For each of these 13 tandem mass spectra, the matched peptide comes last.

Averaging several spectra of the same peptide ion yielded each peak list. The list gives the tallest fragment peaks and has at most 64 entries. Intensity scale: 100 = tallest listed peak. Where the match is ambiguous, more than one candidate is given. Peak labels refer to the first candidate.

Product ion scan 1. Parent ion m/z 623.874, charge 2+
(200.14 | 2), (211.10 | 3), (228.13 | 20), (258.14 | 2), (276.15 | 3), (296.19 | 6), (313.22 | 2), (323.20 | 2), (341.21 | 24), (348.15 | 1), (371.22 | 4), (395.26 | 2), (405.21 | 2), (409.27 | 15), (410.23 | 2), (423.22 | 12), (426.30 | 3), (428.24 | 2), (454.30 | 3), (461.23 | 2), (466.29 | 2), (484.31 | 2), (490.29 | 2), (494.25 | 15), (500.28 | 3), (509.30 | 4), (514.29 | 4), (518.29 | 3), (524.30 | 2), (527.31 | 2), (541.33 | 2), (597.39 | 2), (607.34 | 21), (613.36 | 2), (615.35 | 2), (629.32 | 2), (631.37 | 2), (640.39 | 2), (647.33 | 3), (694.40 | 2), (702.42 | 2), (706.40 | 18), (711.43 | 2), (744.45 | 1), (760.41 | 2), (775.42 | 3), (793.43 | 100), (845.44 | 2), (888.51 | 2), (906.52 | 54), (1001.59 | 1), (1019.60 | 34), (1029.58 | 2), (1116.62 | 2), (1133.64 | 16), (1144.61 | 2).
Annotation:
a2 200.14
b2-NH3 211.10
b2 228.13
y2-H2O 258.14
y2 276.15
a3 313.22
b3-H2O 323.20
b3 341.21
internal-AFE 348.15
internal-SVLA 371.22
y3-H2O 405.21
y3 423.22
a4 426.30
internal-NLIS 428.24
b4 454.30
internal-LAFE 461.23
y4 494.25
b5-NH3 524.30
b5 541.33
y5 607.34
p-NH3 2+ 615.35
b6 640.39
y6 706.40
y7-H2O 775.42
y7 793.43
y8-H2O 888.51
y8 906.52
y9-H2O 1001.59
y9 1019.60
y10-NH3 1116.62
y10 1133.64
Best match: INLISVLAFEK
ID confidence: 99%

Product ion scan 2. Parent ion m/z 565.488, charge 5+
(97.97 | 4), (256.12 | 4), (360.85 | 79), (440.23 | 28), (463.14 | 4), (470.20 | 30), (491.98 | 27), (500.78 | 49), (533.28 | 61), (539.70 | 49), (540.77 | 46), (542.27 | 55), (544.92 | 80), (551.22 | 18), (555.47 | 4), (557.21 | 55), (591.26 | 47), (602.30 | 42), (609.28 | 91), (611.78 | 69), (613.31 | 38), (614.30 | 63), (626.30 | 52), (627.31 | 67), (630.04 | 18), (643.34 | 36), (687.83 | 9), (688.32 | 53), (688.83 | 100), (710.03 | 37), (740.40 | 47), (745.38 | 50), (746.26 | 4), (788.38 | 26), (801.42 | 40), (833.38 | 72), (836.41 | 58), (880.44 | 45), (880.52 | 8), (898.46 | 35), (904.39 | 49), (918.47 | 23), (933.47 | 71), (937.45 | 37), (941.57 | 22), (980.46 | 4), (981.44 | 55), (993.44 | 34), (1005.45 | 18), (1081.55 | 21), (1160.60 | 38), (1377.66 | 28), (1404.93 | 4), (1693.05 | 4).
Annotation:
y9 3+ 360.85
y4 440.23
y9 2+ 540.77
y5-NH3 609.28
y10 2+ 614.30
y5 626.30
y11 2+ 687.83
y18 3+ 710.03
b7 833.38
y14 2+ 836.41
b8 904.39
y8 933.47
b9 1005.45
Best match: GWFTFGHATFALLFFFGHIWHGAR
ID confidence: 90%
Protein's organism: Zea mays

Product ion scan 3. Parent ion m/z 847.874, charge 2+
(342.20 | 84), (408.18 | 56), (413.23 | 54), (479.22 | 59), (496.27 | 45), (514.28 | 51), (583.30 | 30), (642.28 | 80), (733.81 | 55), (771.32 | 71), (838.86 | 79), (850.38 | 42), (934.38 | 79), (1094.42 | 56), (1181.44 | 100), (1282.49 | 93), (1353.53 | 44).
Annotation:
b3 342.20
y3 408.18
b4 413.23
y4 479.22
b5-H2O 496.27
b5 514.28
b6-H2O 583.30
y5 642.28
y12 2+ 733.81
y6 771.32
p-H2O 2+ 838.86
y7 934.38
y8 1094.42
y9 1181.44
y10 1282.49
y11 1353.53
Best match: LDLATSC[Carbamidomethyl]YEYAC[Carbamidomethyl]TK
ID confidence: 99%

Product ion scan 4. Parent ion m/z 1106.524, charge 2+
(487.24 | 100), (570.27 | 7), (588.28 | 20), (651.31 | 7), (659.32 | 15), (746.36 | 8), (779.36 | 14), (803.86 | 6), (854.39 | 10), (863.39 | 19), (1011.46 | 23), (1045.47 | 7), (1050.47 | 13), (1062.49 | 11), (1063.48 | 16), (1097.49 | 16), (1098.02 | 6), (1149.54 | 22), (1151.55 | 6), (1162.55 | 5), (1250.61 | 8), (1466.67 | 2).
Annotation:
y6 487.24
y7-H2O 570.27
y7 588.28
y8 659.32
y9 746.36
b6 779.36
b15-H2O 2+ 803.86
b16-H2O 2+ 854.39
b16 2+ 863.39
b20 2+ 1011.46
y12-H2O 1045.47
b9 1050.47
y12 1063.48
p-H2O 2+ 1097.49
b10 1149.54
y13 1162.55
b11 1250.61
b13 1466.67
Best match: KTSFWEAEAVTSESATPAGATA
ID confidence: 90%

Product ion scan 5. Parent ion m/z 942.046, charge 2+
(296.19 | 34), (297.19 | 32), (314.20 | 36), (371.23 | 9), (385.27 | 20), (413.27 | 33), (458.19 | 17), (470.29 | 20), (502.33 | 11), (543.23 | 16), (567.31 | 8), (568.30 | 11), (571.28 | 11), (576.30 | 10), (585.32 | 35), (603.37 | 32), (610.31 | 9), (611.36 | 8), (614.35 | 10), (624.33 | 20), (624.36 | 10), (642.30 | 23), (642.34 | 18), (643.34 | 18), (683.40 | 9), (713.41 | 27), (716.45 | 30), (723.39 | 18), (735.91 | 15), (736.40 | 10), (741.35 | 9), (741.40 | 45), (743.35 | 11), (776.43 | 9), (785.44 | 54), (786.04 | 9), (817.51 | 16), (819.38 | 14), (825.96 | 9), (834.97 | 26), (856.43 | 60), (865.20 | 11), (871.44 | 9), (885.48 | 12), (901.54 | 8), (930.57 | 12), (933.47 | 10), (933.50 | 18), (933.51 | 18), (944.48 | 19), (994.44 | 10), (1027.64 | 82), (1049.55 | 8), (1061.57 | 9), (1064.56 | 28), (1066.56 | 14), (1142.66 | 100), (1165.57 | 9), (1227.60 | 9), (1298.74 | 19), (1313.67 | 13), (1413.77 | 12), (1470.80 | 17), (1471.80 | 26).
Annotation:
b3-H2O 296.19
b3 314.20
a4 385.27
b4 413.27
b5 470.29
y4 502.33
b6-H2O 567.31
b6 585.32
y5 603.37
a7 614.35
b7-H2O 624.33
b7 642.34
a8 713.41
y6 716.45
b8-H2O 723.39
y14 2+ 735.91
y14 2+ isotope 736.40
b8 741.40
y15-H2O 2+ 776.43
y15 2+ 785.44
y7 817.51
y16-H2O 2+ 825.96
y16 2+ 834.97
b9 856.43
y17 2+ 885.48
y8 930.57
p-NH3 2+ 933.51
y9 1027.64
b11 1066.56
y10 1142.66
y12 1298.74
y13 1413.77
y14 1470.80
y14 isotope 1471.80
Best match: ITVVGDGVDPITLTTILR
ID confidence: 99%

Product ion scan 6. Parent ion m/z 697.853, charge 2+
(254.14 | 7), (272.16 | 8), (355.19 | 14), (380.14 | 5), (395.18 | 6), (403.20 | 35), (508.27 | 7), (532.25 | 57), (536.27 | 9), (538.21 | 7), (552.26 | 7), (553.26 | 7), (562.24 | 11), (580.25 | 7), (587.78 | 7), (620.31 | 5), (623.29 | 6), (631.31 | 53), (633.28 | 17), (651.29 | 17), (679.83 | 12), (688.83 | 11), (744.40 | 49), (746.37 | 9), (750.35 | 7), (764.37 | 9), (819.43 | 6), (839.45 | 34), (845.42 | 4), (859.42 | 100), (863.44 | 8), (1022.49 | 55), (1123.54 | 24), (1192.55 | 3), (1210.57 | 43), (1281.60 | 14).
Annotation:
b3-H2O 254.14
b3 272.16
b4-H2O 355.19
internal-TYD 380.14
y3 403.20
a5 508.27
y4 532.25
b5 536.27
y9-H2O 2+ 553.26
a6 623.29
y5 631.31
b6-H2O 633.28
b6 651.29
p-H2O 2+ 688.83
y6 744.40
b7-H2O 746.37
b7 764.37
b8-H2O 845.42
y7 859.42
b8 863.44
y8 1022.49
y9 1123.54
y10-H2O 1192.55
y10 1210.57
y11 1281.60
Best match: IASTYDLVEPMR
ID confidence: 99%

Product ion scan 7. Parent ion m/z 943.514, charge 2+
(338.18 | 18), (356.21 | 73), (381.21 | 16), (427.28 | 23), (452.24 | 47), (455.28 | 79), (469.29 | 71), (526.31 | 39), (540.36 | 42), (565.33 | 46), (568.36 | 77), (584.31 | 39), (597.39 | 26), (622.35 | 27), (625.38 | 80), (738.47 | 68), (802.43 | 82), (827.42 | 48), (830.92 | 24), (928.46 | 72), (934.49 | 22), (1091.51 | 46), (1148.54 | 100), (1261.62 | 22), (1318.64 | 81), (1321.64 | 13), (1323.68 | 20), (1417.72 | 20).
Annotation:
y2 338.18
b3 356.21
internal-LELV 455.28
b4 469.29
a5 540.36
b5 568.36
y4 584.31
a6 597.39
b6 625.38
b7 738.47
y6 827.42
y7 928.46
p-H2O 2+ 934.49
y8 1091.51
y9 1148.54
y10 1261.62
y11 1318.64
y12 1417.72
Best match: ILELVGLGYTGWFVYR
ID confidence: 99%

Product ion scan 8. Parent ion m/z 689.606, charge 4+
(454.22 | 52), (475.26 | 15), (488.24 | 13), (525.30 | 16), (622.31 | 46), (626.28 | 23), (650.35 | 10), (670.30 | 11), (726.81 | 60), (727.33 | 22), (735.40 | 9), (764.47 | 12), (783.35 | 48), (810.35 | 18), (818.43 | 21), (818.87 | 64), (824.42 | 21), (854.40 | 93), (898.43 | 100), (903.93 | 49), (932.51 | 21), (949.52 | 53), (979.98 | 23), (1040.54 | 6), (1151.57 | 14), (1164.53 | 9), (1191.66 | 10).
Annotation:
b5 454.22
b7 622.31
y11 2+ 626.28
y13 2+ 726.81
y6-NH3 727.33
b8 735.40
y14 2+ 783.35
y15-NH3 2+ 810.35
b9-H2O 818.43
y15 2+ 818.87
y16 2+ 854.40
y8 898.43
y17 2+ 903.93
b10 949.52
y22 2+ 1151.57
y10 1164.53
Best match: IGDPAPALTLVAAINSSEHPGESQQPR
ID confidence: 90%

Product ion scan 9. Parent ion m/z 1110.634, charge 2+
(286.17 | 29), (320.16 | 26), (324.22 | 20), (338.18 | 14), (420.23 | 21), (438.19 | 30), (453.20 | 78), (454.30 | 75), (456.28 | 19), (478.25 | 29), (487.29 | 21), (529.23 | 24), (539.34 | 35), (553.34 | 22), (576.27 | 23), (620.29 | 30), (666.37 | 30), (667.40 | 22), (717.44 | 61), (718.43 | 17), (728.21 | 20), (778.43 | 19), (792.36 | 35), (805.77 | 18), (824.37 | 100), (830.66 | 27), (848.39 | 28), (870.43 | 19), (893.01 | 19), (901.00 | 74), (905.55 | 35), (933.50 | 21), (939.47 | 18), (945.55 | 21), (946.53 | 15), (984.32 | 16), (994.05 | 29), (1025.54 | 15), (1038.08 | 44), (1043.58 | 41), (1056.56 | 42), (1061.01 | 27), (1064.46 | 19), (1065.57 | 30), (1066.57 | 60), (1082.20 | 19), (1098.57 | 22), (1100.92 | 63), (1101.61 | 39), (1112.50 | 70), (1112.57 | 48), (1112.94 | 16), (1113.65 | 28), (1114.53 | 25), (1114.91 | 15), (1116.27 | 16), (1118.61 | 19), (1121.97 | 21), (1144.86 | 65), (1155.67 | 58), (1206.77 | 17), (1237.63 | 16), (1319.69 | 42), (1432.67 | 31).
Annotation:
internal-TAL 286.17
b3-H2O 320.16
internal-PLI 324.22
b3 338.18
y4 420.23
b4 453.20
y7 717.44
b8 824.37
b17 2+ 901.00
y18-NH3 2+ 933.50
y9 945.55
b19 2+ 994.05
b10 1065.57
p-H2O 2+ 1101.61
y11 1155.67
Best match: HSLDAQTALKPLIDLALSVSK
ID confidence: 90%

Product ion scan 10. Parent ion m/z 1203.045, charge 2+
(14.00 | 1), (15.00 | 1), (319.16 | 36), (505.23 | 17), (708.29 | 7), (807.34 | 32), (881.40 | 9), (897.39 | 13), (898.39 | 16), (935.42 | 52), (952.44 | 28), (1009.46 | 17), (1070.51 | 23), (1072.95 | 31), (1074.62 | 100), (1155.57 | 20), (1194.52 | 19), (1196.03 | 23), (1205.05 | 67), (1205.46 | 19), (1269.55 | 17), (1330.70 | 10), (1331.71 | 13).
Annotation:
y3 319.16
y5 505.23
b6 708.29
b7 807.34
y9 881.40
b8 935.42
y10 952.44
y11 1009.46
y22 2+ 1072.95
p-NH3 2+ 1194.52
y13 1269.55
Best match: LFGM[Oxidation]DQVQGGSPYGAGTFAADGSR
ID confidence: 90%

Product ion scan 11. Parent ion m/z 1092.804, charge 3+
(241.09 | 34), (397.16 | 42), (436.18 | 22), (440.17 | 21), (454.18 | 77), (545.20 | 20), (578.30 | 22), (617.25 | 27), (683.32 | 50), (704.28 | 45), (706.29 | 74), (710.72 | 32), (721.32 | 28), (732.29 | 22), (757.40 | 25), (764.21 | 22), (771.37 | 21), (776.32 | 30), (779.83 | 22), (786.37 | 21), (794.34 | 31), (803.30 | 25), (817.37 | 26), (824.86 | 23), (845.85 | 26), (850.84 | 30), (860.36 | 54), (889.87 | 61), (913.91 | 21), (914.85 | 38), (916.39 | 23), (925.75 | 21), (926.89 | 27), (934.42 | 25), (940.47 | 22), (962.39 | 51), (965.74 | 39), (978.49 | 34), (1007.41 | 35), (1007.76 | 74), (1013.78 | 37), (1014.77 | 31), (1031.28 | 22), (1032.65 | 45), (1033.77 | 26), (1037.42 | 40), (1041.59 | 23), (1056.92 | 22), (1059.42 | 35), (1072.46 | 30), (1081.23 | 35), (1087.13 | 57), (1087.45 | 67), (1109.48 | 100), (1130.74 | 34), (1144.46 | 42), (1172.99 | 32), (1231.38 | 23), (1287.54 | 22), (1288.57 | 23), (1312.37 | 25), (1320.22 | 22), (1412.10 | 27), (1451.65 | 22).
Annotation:
y4 397.16
y5-H2O 436.18
y5 454.18
y6 617.25
b6 683.32
y7 704.28
b14 2+ 706.29
y15 2+ 779.83
b17-H2O 2+ 850.84
y17 2+ 889.87
b8-NH3 916.39
y9 962.39
y10 1059.42
p-NH3 3+ 1087.13
p-NH3 3+ isotope 1087.45
b22 2+ 1109.48
b27 2+ 1412.10
Best match: KPQAEESYGSGGYGSGYGGQTRPEESYGSAGY
ID confidence: 90%

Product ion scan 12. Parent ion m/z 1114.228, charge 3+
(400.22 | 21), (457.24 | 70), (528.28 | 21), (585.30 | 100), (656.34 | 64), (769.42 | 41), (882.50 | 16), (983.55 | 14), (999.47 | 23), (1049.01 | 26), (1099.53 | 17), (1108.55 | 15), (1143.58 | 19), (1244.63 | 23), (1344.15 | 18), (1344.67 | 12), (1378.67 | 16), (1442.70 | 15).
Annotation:
y3 400.22
y4 457.24
y5 528.28
y6 585.30
y7 656.34
y8 769.42
y9 882.50
y10 983.55
b19 2+ 999.47
b20 2+ 1049.01
b21 2+ 1099.53
p-NH3 3+ 1108.55
y11 1143.58
y12 1244.63
b26 2+ 1378.67
b28 2+ 1442.70
Best match: KIGDEEIDENALEQALSAAVTC[Carbamidomethyl]TILAGAGPQR
ID confidence: 90%

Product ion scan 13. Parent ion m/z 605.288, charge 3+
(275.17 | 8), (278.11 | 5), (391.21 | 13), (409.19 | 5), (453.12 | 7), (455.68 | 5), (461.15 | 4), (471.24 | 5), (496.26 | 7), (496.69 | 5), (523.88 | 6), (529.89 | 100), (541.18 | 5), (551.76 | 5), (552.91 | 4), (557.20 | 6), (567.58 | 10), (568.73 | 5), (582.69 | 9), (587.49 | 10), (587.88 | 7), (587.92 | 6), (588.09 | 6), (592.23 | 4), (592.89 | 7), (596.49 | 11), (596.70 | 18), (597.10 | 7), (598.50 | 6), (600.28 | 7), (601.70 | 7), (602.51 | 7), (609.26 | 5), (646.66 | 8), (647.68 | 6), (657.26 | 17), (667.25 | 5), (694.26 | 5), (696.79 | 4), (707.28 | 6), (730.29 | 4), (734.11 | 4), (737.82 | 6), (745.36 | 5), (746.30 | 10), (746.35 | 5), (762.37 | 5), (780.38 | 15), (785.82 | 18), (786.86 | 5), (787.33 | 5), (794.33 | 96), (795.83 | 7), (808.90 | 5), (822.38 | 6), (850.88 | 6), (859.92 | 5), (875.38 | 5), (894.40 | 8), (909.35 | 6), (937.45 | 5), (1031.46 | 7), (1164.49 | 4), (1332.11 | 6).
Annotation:
y2 275.17
y14 3+ 529.89
y10 2+ 551.76
internal-PC[Carbamidomethyl]NNA 557.20
y15 3+ 567.58
y11-NH3 2+ 600.28
internal-PC[Carbamidomethyl]NNAH 694.26
y7-H2O 762.37
y7 780.38
y14-NH3 2+ 785.82
y14 2+ 794.33
y15 2+ 850.88
y8 894.40
y9 1031.46
Best match: ILPC[Carbamidomethyl]NNAHNTTSTDQK
ID confidence: 90%

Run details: Source organism: Zea mays. Which fragmentation method? CID.